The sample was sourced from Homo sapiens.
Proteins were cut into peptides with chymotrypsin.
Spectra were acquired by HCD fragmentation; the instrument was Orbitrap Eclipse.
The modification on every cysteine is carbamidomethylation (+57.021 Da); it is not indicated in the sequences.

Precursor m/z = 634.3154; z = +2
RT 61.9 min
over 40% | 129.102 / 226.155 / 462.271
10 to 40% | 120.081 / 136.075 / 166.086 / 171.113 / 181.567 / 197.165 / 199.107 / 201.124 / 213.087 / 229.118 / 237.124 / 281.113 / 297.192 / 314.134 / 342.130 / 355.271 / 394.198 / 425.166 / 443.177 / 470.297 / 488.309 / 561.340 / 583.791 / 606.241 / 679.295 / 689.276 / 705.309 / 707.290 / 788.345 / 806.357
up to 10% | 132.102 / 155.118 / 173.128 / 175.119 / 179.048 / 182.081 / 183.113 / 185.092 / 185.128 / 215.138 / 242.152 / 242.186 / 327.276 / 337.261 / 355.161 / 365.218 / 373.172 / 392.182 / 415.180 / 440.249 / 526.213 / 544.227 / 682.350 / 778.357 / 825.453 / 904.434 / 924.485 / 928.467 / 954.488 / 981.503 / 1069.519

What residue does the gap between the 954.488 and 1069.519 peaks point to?
The gap equals 115.031 and corresponds to aspartate (D), which has a residue mass of 115.027.

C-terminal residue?
F, that is, phenylalanine.

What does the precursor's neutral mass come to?
Take the m/z, subtract 1.00728, multiply what remains by 2, and you get 1266.616 Da.

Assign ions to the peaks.
- y1+, 166.09
- y2+, 237.12
- y3+, 365.22
- y4+, 462.27
- y5+, 561.34
- y7+, 825.45
- y8+, 954.49
- y9+, 1069.52
- y10++, 583.79
- b2+, 199.11
- b3+, 314.13
- b4+, 443.18
- b5+, 544.23
- b6+, 707.29
- b7+, 806.36
- b4-H2O+, 425.17
- b5-H2O+, 526.21
- b6-H2O+, 689.28
- b7-H2O+, 788.35
- a2+, 171.11
- a4+, 415.18
- a6+, 679.30
- a7+, 778.36
- int(PKA), 297.19
- int(PDE), 342.13
- int(PDETY), 606.24
- int(PDETYV), 705.31
- imm(F), 120.08
- imm(Y), 136.08

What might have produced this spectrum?
TPDETYVPKAF (very strong)

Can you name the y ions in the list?
y1, y2, y3, y4, y5, y7, y8, y9 and y10.

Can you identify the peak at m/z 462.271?
Ion: y4+. m/z: 462.271. Corresponds to the last 4 residues (PKAF), charge 1+.

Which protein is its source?
Albumin (ALB, P02769, Bos taurus), residues 515 to 525.

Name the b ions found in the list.
b2, b3, b4, b5, b6 and b7.